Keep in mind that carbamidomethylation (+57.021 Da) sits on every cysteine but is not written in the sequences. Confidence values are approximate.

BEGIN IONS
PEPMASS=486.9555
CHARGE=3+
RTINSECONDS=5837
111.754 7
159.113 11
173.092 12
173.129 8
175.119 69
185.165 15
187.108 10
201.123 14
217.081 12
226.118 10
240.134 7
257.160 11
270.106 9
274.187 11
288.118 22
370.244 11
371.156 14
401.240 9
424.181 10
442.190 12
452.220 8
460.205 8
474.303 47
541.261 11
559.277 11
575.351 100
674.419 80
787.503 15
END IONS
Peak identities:
y1	175.119
y2	274.187
y4	474.303
y5	575.351
y6	674.419
y7	787.503
b2	187.108
b6	559.277
y2-NH3	257.160
y3-NH3	370.244
b6-H2O	541.261
a2	159.113
int AT	173.092
int VT-CO	173.129
int VT	201.123
int SE	217.081
int SEA-H2O	270.106
int SEA	288.118
int IVTS	401.240
Possible sequences:
* VSEATALIVTSLVR - near certain, 99%
Chemical formula: C64H115N17O21
Precursor error: -0.5 ppm
Cleavages seen: 8 of 13

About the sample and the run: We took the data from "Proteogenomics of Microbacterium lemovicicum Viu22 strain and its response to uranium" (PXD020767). Source species: Microbacterium sp. LEw-1055. Recorded for this sample: strain: Viu22. Enzyme used for proteolysis: trypsin. MS used: Q Exactive HF.